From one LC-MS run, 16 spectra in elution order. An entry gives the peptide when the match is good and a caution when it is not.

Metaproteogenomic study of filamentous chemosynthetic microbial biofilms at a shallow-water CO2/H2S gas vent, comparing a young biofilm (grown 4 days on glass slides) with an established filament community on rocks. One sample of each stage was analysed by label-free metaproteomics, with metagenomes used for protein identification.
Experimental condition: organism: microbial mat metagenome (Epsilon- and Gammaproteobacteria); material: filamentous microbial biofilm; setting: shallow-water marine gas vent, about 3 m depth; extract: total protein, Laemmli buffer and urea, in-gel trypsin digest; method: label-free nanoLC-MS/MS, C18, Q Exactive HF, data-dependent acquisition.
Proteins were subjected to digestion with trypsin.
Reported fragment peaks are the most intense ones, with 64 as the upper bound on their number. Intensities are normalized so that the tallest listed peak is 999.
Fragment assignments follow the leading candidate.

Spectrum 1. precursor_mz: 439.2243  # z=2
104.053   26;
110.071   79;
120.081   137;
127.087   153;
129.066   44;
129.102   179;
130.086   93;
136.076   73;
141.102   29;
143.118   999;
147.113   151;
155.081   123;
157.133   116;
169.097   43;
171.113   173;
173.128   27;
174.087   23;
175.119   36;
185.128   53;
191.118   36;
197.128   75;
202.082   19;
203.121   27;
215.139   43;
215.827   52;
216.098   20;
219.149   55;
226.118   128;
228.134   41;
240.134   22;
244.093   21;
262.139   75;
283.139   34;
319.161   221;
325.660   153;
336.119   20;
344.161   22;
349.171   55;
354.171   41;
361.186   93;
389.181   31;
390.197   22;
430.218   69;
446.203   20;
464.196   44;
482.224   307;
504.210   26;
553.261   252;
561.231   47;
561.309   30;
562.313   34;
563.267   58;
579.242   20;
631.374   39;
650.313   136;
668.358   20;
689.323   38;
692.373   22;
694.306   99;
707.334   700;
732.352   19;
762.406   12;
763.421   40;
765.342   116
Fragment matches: 147.113 y1 +K; 262.139 y2 +D; 319.161 y3 +G; 482.224 y4 +Y; 553.261 y5 +A; 650.313 y6 +P; 325.660 y6++; 707.334 y7 +G; 354.171 y7++; 171.113 b2 +GI; 228.134 b3 +G; 129.102 y1-H2O; 130.086 y1-NH3; 689.323 y7-H2O; 143.118 a2; 430.218 precursor-H2O++; 127.087 GP-CO internal; 141.102 PA-CO internal; 155.081 GP internal; 169.097 PA internal; 226.118 GPA internal; 336.119 YGD internal; 389.181 GPAY internal; 504.210 PAYGD internal; 136.076 immonium Y
Peptide: GIGPAYGDK
Assignment confidence: secure
Calculated mass: 876.4341 Da
Intensity explained: 71%
Probably co-isolated: LAMVDSDK [z=2] - 185.128 b2; 349.171 y3; 464.196 y4; 563.267 y5; 694.306 y6; 765.342 y7

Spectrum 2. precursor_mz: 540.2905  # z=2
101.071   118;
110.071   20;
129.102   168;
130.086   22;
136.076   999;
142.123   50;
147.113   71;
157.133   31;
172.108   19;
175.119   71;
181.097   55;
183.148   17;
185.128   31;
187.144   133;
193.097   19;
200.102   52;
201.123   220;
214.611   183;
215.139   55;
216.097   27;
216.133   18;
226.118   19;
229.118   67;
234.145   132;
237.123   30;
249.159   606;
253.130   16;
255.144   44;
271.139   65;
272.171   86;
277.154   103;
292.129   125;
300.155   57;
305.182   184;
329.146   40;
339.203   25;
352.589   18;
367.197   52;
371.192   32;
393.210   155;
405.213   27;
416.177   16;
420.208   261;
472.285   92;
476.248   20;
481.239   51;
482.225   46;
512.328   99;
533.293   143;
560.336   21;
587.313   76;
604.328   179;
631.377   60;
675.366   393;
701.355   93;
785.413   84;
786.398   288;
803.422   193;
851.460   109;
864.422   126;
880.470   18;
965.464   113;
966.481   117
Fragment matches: 147.113 y1 +K; 234.145 y2 +S; 305.182 y3 +A; 420.208 y4 +D; 533.293 y5 +I; 604.328 y6 +A; 675.366 y7 +A; 803.422 y8 +Q; 966.481 y9 +Y; 277.154 b2 +LY; 405.213 b3 +Q; 476.248 b4 +A; 129.102 y1-H2O; 130.086 y1-NH3; 216.133 y2-H2O; 785.413 y8-H2O; 786.398 y8-NH3; 393.210 y8-H2O++; 249.159 a2; 157.133 AI-CO internal; 172.108 QA-CO internal; 185.128 AI internal; 200.102 QA internal; 201.123 ID-CO internal; 229.118 ID internal; 271.139 QAA internal; 292.129 YQ internal; 300.155 AID internal; 371.192 AAID internal; 101.071 immonium Q; 136.076 immonium Y
Peptide: LYQAAIDASK
Assignment confidence: secure
Calculated mass: 1078.5659 Da
Intensity explained: 73%

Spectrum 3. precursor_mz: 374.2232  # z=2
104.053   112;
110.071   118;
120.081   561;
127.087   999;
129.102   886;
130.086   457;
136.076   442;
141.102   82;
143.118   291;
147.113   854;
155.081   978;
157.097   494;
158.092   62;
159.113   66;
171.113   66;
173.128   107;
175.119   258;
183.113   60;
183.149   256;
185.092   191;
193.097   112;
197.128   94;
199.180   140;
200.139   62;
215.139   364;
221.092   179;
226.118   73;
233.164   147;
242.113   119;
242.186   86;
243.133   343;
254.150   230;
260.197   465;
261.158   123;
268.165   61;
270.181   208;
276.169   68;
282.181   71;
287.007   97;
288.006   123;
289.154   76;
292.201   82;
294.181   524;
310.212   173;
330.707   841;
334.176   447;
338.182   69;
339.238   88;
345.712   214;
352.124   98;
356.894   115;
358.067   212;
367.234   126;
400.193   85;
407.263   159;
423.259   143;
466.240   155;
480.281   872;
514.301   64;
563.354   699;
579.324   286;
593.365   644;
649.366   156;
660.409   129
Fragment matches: 147.113 y1 +K; 294.181 y2 +F; 407.263 y3 +I; 563.354 y5 +GV; 282.181 y5++; 660.409 y6 +P; 330.707 y6++; 185.092 b2 +SP; 242.113 b3 +G; 129.102 y1-H2O; 130.086 y1-NH3; 276.169 y2-H2O; 157.097 a2; 254.150 PGV internal; 270.181 GVI internal; 367.234 PGVI internal; 514.301 PGVIF internal; 120.081 immonium F
Peptide: SPGVIFK
Assignment confidence: probable
Calculated mass: 746.4327 Da
Intensity explained: 39%

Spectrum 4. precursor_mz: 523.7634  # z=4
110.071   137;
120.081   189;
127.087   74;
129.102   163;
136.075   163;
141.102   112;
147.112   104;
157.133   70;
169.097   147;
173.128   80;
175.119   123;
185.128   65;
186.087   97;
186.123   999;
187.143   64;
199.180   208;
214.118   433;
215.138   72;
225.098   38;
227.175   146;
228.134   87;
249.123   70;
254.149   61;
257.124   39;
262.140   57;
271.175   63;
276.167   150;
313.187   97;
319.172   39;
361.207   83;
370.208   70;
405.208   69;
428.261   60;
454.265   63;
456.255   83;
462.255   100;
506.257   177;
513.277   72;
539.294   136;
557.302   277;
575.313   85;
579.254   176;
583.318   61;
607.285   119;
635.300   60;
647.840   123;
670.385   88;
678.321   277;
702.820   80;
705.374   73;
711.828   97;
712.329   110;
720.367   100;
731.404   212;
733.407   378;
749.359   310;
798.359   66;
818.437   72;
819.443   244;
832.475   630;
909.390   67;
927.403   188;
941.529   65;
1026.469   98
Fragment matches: 175.119 y1 +R; 276.167 y2 +T; 405.208 y3 +E; 506.257 y4 +T; 635.300 y5 +E; 798.359 y6 +Y; 927.403 y7 +E; 1026.469 y8 +V; 711.828 y12++; 456.255 b4; 557.302 b5 +T; 670.385 b6 +I; 583.318 b11++; 647.840 b12++ +E; 909.390 y7-H2O; 702.820 y12-H2O++; 539.294 b5-H2O; 720.367 b13-H2O++; 428.261 a4; 110.071 immonium H; 136.075 immonium Y; 712.329 y12++ 13C
Peptide: ERGITIATSHVEYETETR
Assignment confidence: secure
Calculated mass: 2091.0233 Da
Intensity explained: 28%

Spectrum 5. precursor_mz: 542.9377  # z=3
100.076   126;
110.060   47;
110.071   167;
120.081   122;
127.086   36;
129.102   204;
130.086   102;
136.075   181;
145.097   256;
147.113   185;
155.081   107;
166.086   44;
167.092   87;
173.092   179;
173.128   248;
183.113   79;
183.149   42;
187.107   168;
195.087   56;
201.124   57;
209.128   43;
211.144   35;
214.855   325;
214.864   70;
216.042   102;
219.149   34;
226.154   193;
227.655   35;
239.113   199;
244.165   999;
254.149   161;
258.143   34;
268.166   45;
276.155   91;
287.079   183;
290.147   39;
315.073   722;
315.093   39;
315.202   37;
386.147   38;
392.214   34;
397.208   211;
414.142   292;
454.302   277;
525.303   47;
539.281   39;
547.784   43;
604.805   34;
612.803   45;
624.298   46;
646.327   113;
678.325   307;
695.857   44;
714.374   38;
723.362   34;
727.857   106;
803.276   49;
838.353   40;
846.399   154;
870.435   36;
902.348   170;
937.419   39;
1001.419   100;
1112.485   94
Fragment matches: 147.113 y1 +K; 244.165 y2 +P; 454.302 y4 +PL; 227.655 y4++; 547.784 y10++; 604.805 y12++ +GG; 678.325 y13++ +M(+15.99); 727.857 y14++ +V; 173.092 b2 +AT; 129.102 y1-H2O; 130.086 y1-NH3; 226.154 y2-H2O; 646.327 y13-CH4SO++; 695.857 y14-CH4SO++; 155.081 b2-H2O; 254.149 b3-H2O; 145.097 a2; 110.071 immonium H
Peptide: ATVM(+15.99)GGHGDTMVPLPK
Assignment confidence: uncertain
Also possible: ATVMGGHGDTM(+15.99)VPLPK - outside chance

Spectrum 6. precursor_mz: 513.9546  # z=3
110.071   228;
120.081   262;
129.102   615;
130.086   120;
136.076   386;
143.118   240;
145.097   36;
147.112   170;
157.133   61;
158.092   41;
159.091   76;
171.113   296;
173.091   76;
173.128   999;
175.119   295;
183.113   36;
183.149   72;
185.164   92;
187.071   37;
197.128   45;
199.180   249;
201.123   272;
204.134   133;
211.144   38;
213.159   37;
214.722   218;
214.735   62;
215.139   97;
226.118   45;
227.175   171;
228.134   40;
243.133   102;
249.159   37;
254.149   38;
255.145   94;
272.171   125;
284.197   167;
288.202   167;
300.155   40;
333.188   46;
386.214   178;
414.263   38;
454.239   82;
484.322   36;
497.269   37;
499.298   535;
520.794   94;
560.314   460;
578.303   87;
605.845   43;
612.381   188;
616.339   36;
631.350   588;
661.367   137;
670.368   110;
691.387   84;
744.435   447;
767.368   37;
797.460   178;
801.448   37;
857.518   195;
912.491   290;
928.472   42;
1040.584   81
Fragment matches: 175.119 y1 +R; 272.171 y2 +P; 386.214 y3 +N; 499.298 y4 +L; 612.381 y5 +I; 797.460 y7 +NA; 912.491 y8 +D; 1040.584 y9 +K; 520.794 y9++; 605.845 y11++ +GI; 670.368 y12++ +E; 201.123 b2 +SL; 928.472 b9; 158.092 y1-NH3; 255.145 y2-NH3; 661.367 y12-H2O++; 183.113 b2-H2O; 173.128 a2; 300.155 LEG internal
Peptide: SLEGIKDNAILNPR
Assignment confidence: secure
Calculated mass: 1538.8417 Da
Intensity explained: 36%

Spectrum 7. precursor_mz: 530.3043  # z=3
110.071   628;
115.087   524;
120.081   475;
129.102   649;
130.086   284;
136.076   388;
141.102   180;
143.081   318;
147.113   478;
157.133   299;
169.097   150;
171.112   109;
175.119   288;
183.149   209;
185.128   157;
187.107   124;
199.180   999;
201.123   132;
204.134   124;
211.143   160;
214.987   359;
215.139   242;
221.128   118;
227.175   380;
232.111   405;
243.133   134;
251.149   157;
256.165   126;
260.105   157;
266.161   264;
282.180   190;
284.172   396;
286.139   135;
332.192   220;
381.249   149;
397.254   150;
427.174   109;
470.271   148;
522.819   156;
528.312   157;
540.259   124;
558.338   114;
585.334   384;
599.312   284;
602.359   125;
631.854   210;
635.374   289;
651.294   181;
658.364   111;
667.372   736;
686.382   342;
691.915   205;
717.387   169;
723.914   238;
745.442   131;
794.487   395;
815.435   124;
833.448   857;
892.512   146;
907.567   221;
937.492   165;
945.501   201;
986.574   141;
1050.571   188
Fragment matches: 147.113 y1 +K; 284.172 y2 +H; 397.254 y3 +I; 794.487 y8; 907.567 y9 +L; 522.819 y10++ +H; 558.338 y11++ +A; 631.854 y12++ +M(+15.99); 667.372 y13++ +A; 723.914 y14++ +I; 143.081 b2 +AA; 256.165 b3 +I; 129.102 y1-H2O; 130.086 y1-NH3; 266.161 y2-H2O; 635.374 y13-CH4SO++; 691.915 y14-CH4SO++; 115.087 a2; 427.174 AM(+15.99)AH internal; 110.071 immonium H
Peptide: AAIAM(+15.99)AHLGGIGIIHK
Assignment confidence: secure
Calculated mass: 1587.8919 Da
Intensity explained: 38%

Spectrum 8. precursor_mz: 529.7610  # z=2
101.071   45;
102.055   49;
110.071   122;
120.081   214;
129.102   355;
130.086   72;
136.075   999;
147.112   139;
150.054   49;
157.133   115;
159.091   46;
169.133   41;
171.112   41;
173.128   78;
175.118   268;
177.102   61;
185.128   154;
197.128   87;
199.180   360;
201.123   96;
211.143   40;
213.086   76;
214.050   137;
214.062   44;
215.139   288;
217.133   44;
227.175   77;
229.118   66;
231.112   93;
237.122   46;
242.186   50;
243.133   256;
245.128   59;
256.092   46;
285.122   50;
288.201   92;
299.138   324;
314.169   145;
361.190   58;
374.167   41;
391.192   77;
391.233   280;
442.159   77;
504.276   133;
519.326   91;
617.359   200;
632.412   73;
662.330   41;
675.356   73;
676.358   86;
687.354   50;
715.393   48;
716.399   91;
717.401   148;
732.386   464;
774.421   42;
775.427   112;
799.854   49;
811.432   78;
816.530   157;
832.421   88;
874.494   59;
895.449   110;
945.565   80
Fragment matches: 175.118 y1 +R; 391.192 y3 +SE; 504.276 y4 +L; 617.359 y5 +L; 732.386 y6 +D; 895.449 y7 +Y; 442.159 b3 +YYD; 374.167 y3-NH3; 299.138 a2; 102.055 immonium E; 136.075 immonium Y
Peptide: YYDLLSER
Assignment confidence: probable
Calculated mass: 1057.5080 Da
Intensity explained: 34%

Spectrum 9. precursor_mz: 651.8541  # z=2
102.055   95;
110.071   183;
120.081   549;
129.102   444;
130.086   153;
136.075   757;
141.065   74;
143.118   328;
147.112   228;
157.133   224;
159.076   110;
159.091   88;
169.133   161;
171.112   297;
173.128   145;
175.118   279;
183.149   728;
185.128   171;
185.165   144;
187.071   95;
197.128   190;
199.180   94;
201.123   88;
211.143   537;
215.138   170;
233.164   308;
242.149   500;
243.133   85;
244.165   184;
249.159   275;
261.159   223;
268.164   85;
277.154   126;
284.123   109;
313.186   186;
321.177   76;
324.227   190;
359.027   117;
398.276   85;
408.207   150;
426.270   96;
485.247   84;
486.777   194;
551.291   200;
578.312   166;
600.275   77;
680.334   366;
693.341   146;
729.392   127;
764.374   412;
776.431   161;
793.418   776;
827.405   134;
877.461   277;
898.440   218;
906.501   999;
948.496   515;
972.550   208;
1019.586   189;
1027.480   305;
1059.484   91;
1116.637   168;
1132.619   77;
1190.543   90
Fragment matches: 175.118 y1 +R; 551.291 y4 +YNV; 680.334 y5 +E; 793.418 y6 +L; 906.501 y7 +I; 1019.586 y8 +I; 1116.637 y9 +P; 187.071 b2 +GE; 284.123 b3 +P; 159.076 a2; 324.227 PII internal; 102.055 immonium E; 136.075 immonium Y
Peptide: GEPIILEYNVR
Assignment confidence: probable
Calculated mass: 1301.6980 Da
Intensity explained: 29%

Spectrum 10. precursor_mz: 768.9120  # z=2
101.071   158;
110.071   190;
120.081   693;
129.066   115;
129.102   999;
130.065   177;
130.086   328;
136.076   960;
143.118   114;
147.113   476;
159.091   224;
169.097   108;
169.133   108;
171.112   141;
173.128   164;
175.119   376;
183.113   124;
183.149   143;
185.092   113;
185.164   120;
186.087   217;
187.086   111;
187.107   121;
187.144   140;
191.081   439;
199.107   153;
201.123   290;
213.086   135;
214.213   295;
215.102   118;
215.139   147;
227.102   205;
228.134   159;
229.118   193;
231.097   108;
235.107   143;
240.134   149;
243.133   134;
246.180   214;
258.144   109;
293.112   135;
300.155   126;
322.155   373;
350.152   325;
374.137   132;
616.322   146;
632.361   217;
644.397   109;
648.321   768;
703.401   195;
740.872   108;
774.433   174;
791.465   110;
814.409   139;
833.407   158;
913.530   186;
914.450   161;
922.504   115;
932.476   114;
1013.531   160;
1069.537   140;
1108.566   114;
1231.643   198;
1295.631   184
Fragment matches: 147.113 y1 +K; 246.180 y2 +V; 644.397 y6; 791.465 y7 +F; 922.504 y8 +M; 1069.537 y9 +M(+15.99); 1295.631 y11 +PE; 648.321 y11++; 129.102 y1-H2O; 130.086 y1-NH3; 774.433 y7-NH3; 1231.643 y11-CH4SO; 616.322 y11-CH4SO++; 300.155 IDA internal; 374.137 PEM(+15.99) internal; 120.081 immonium F
Peptide: KLPEM(+15.99)MFVIDAVK
Assignment confidence: probable
Also possible: KLPEMM(+15.99)FVIDAVK - outside chance
Calculated mass: 1535.8092 Da
Intensity explained: 35%

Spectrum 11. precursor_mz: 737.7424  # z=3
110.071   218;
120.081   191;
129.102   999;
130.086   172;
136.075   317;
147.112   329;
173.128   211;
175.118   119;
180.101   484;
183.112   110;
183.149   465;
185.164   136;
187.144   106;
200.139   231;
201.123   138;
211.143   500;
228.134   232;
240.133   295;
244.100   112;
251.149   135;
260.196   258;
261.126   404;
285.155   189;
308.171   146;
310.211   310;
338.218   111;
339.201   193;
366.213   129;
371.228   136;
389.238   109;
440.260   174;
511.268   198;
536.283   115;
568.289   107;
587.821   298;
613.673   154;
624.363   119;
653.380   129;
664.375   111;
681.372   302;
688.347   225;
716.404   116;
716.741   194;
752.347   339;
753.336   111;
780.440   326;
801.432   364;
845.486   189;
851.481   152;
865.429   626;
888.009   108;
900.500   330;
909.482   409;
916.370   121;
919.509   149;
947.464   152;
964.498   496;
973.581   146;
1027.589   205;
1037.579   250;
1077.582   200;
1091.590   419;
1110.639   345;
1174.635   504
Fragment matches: 147.112 y1 +K; 260.196 y2 +L; 389.238 y3 +E; 752.347 y6 +TM(+15.99)D; 865.429 y7 +L; 964.498 y8 +V; 1077.582 y9 +I; 1174.635 y10 +P; 587.821 y10++; 919.509 y16++; 261.126 b2 +LM(+15.99); 511.268 b4 +IH; 568.289 b5 +G; 681.372 b6 +L; 780.440 b7 +V; 909.482 b8 +E; 1037.579 b9 +K; 624.363 b11++ +PI; 129.102 y1-H2O; 130.086 y1-NH3; 371.228 y3-H2O; 688.347 y6-CH4SO; 801.432 y7-CH4SO; 900.500 y8-CH4SO; 947.464 y8-NH3; 1110.639 y10-CH4SO; 310.211 b3-CH4SO; 845.486 b8-CH4SO; 973.581 b9-CH4SO; 653.380 a6; 716.404 precursor-CH4SO+++; 183.149 PI-CO internal; 211.143 PI internal; 251.149 IH internal; 308.171 IHG internal; 110.071 immonium H; 716.741 precursor-CH4SO+++ 13C
Peptide: LM(+15.99)IHGLVEKPIVLTM(+15.99)DELK
Assignment confidence: secure
Calculated mass: 2210.2054 Da
Intensity explained: 68%

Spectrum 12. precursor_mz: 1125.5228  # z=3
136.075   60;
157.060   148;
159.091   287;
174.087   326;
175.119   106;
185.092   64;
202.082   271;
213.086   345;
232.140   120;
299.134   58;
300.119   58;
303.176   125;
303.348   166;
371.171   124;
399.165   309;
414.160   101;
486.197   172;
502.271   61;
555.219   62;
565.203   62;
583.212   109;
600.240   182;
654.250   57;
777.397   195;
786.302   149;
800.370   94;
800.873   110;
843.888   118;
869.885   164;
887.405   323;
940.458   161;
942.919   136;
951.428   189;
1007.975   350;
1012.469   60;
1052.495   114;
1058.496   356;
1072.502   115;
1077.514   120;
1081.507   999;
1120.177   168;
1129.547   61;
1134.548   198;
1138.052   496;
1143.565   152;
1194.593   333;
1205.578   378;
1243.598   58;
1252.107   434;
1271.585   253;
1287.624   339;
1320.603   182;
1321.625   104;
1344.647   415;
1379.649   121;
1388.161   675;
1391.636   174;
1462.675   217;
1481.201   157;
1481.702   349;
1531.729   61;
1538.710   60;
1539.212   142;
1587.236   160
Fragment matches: 175.119 y1 +R; 232.140 y2 +G; 303.176 y3 +A; 502.271 y5 +QA; 777.397 y7 +FQ; 940.458 y8 +Y; 1077.514 y9 +H; 1134.548 y10 +G; 1205.578 y11 +A; 1320.603 y12 +D; 1391.636 y13 +A; 1462.675 y14 +A; 800.370 y15++ +H; 843.888 y16++ +S; 887.405 y17++ +S; 951.428 y18++ +Q; 1007.975 y19++ +L; 1081.507 y20++ +F; 1138.052 y21++ +I; 1194.593 y22++ +L; 1252.107 y23++ +D; 1287.624 y24++ +A; 1344.647 y25++ +N; 1388.161 y26++ +S; 1481.201 y27++ +W; 1538.710 y28++ +D; 1587.236 y29++ +P; 1058.496 y29+++; 202.082 b2 +NS; 299.134 b3 +P; 414.160 b4 +D; 600.240 b5 +W; 942.919 y18-NH3++; 1072.502 y20-H2O++; 1129.547 y21-NH3++; 1243.598 y23-NH3++; 1379.649 y26-NH3++; 583.212 b5-NH3; 174.087 a2; 185.092 SP internal; 213.086 PD internal; 300.119 SPD internal; 399.165 PDW internal; 486.197 SPDW internal; 136.075 immonium Y; 159.091 immonium W; 800.873 y15++ 13C; 1481.702 y27++ 13C; 1539.212 y28++ 13C
Peptide: NSPDWSNADLIFLQSSHAADAGHYFQQAAGR
Assignment confidence: secure
Calculated mass: 3373.5501 Da
Intensity explained: 86%

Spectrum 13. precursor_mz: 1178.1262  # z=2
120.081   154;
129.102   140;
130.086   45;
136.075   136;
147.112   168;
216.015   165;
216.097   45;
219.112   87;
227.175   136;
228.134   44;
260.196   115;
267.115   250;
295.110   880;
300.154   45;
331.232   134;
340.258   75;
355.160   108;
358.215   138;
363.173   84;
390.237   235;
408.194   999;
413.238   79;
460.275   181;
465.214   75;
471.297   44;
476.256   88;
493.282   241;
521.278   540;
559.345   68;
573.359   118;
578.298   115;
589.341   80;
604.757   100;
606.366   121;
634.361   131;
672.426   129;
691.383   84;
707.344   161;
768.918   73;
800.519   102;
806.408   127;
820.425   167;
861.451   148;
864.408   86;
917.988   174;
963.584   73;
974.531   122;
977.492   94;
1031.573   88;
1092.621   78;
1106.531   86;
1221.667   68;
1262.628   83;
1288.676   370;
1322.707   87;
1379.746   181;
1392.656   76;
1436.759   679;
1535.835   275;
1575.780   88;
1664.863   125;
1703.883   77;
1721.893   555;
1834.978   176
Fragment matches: 147.112 y1 +K; 260.196 y2 +I; 331.232 y3 +A; 460.275 y4 +E; 573.359 y5 +I; 672.426 y6 +V; 800.519 y7 +K; 963.584 y8 +Y; 1092.621 y9 +E; 1221.667 y10 +E; 1322.707 y11 +T; 1379.746 y12 +G; 1436.759 y13 +G; 1535.835 y14 +V; 1664.863 y15 +E; 1721.893 y16 +G; 861.451 y16++; 1834.978 y17 +L; 917.988 y17++; 974.531 y18++ +L; 295.110 b2 +YM; 408.194 b3 +I; 521.278 b4 +L; 634.361 b5 +L; 691.383 b6 +G; 820.425 b7 +E; 1392.656 b13; 129.102 y1-H2O; 130.086 y1-NH3; 1703.883 y16-H2O; 267.115 a2; 493.282 a4; 606.366 a5; 216.097 GGT internal; 227.175 IL internal; 300.154 LGE internal; 340.258 ILL internal; 358.215 MIL internal; 413.238 LLGE internal; 471.297 MILL internal; 136.075 immonium Y
Peptide: YMILLGEVGGTEEYKVIEAIK
Assignment confidence: secure
Calculated mass: 2354.2443 Da
Intensity explained: 75%

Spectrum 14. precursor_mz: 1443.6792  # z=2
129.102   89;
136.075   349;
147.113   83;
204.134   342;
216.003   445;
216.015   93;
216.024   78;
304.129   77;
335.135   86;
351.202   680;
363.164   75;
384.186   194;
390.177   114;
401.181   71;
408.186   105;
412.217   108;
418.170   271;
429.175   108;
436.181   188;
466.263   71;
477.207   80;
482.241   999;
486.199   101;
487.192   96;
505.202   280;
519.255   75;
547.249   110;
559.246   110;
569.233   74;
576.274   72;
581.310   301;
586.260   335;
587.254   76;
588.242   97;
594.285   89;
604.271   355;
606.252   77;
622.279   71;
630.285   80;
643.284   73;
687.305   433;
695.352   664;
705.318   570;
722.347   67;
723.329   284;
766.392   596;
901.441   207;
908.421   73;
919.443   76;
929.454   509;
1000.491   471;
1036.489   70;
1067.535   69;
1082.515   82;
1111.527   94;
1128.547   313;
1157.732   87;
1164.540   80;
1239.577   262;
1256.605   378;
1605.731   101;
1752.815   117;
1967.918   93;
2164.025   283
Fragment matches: 147.113 y1 +K; 204.134 y2 +G; 351.202 y3 +F; 482.241 y4 +M; 581.310 y5 +V; 695.352 y6 +N; 766.392 y7 +A; 929.454 y8 +Y; 1000.491 y9 +A; 1128.547 y10 +Q; 1256.605 y11 +Q; 1752.815 y14 +FYW; 1967.918 y16 +SQ; 2164.025 y18 +PV; 1082.515 y18++; 335.135 b4; 436.181 b5 +T; 622.279 b7 +SV; 723.329 b8 +T; 919.443 b10 +PV; 129.102 y1-H2O; 1111.527 y10-NH3; 1239.577 y11-NH3; 418.170 b5-H2O; 505.202 b6-H2O; 604.271 b7-H2O; 705.318 b8-H2O; 901.441 b10-H2O; 408.186 a5; 594.285 a7; 363.164 SQF internal; 412.217 PVSQ internal; 722.347 PVSQFY internal; 136.075 immonium Y
Peptide: GGYGTSVTPVSQFYWQQAYANVMFGK
Assignment confidence: secure
Calculated mass: 2885.3483 Da
Intensity explained: 72%

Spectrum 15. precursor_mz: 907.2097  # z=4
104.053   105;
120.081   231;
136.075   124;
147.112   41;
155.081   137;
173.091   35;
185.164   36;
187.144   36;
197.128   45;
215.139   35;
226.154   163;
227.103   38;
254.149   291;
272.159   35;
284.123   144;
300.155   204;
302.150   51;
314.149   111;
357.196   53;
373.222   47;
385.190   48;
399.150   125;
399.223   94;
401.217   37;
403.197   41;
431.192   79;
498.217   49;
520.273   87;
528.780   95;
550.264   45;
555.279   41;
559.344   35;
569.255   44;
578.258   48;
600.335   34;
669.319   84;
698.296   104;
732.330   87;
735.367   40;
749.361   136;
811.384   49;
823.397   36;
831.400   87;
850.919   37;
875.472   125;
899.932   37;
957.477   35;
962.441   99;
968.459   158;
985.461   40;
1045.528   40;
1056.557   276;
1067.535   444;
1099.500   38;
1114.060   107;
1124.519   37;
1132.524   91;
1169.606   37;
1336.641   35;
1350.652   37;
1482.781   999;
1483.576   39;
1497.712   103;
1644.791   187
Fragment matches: 147.112 y1 +K; 559.344 y5; 1056.557 y10; 528.780 y10++; 300.155 b3 +DAI; 399.223 b4 +V; 968.459 b9; 1067.535 b10 +V; 1350.652 b13 +PEG; 1497.712 b14 +F; 749.361 b14++; 520.273 y10-NH3++; 272.159 a3; 254.149 PGV internal; 284.123 PEG internal; 385.190 PGVM internal; 399.150 PDAD internal; 431.192 PEGF internal; 498.217 PDADV internal; 555.279 PDKDV internal; 569.255 PDADVA internal; 104.053 immonium M; 120.081 immonium F; 136.075 immonium Y
Peptide: DAIVNPDKDVPEGFYPGVMPPFALPDADVAELVK
Assignment confidence: probable
Calculated mass: 3624.8062 Da
Intensity explained: 47%

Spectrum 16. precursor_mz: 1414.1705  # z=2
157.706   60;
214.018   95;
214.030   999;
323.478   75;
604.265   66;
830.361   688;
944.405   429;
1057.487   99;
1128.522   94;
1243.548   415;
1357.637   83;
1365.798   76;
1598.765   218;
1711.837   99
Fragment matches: 604.265 y5; 830.361 y7 +PE; 944.405 y8 +N; 1057.487 y9 +L; 1128.522 y10 +A; 1243.548 y11 +D
Peptide: VGPTM(+15.99)EEDELIQLIDALNPENEEGR
Assignment confidence: probable
Calculated mass: 2826.3229 Da
Intensity explained: 51%